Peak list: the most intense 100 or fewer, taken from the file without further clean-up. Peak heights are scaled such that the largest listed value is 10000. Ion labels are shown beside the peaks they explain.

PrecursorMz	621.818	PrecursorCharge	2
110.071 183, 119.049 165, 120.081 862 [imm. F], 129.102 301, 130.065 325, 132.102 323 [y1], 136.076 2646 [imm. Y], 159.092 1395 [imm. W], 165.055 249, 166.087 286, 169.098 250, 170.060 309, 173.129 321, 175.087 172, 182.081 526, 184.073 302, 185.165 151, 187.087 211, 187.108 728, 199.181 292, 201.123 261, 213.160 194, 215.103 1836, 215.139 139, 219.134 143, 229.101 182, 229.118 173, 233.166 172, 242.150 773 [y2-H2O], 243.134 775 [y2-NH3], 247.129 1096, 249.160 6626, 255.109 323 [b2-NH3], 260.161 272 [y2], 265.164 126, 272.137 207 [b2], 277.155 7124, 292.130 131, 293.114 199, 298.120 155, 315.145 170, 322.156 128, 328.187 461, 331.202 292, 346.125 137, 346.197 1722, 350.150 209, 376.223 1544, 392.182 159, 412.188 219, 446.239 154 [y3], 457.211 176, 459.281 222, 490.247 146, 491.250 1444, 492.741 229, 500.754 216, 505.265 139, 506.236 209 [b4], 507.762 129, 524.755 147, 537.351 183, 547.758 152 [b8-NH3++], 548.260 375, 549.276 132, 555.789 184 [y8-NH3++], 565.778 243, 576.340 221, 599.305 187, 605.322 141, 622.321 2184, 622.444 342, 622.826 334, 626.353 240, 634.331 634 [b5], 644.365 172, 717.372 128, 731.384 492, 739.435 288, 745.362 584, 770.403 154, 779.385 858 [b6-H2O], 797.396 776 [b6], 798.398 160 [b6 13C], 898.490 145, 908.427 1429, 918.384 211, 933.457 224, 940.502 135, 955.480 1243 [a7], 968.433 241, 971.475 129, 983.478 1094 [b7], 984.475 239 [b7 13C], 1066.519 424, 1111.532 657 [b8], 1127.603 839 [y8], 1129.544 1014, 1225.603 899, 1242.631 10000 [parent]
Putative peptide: DRFSKYWQL (99%)
Chemical formula: C59H83N15O15 | Theoretical neutral mass: 1241.6193 Da | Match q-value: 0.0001 | Species: Homo sapiens | Order not shown by the fragments: F3-S4

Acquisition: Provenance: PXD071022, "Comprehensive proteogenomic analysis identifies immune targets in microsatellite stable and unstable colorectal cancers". The sample material stems from Homo sapiens. The sample: material: primary tumor tissue (colon); clinical group: colorectal adenocarcinoma; extract: HLA class I peptides (W6/32 immunoprecipitation). The analysis was done without digesting the sample with a protease. Note that the instrument was Orbitrap Ascend.